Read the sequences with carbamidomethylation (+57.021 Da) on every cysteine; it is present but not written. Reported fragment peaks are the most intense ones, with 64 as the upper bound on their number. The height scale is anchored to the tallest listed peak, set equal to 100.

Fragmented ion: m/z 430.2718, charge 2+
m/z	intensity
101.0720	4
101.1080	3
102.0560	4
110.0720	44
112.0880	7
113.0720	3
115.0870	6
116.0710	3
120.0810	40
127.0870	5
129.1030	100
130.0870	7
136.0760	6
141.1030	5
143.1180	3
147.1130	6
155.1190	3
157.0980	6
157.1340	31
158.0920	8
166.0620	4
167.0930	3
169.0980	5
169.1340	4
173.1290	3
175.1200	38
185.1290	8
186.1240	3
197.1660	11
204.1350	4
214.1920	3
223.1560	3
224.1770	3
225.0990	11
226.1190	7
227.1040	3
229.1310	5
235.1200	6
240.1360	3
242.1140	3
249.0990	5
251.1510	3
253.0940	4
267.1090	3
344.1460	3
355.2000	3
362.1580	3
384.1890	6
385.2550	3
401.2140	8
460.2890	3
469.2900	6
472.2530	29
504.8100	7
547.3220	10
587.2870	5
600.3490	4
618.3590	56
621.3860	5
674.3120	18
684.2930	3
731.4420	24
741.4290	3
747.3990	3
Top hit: KIASTIAR, confident
Modified residues: none
Calculated mass: 858.5287 Da
Mass error: +0.4 ppm
Matched intensity: 25%
Bonds covered: 5 of 7
Protein: Arginine biosynthesis bifunctional protein ArgJ, mitochondrial (B9K17.150, A7UWD5)
Measured neutral mass: 858.529 Da
Order not fixed by the main ion series: T5-A7
Identified fragments: 101.1080 = a1; 112.0880 = immonium R-NH3; 158.0920 = y1-NH3; 175.1200 = y1; 214.1920 = a2; 224.1770 = b2-H2O; 229.1310 = y2-NH3; 460.2890 = y4; 547.3220 = y5; 600.3490 = y6-H2O; 618.3590 = y6; 731.4420 = y7

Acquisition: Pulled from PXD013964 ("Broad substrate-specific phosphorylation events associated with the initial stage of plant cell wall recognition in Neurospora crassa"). organism=Neurospora crassa. Sample details: strain: FGSC 2489; genotype: wild type; medium: Vogel's salts, pre-grown on 2% sucrose; treatment: D-xylose; dose: 2 mM; time: 2 minute. Digested with trypsin. Spectrometer: Q Exactive.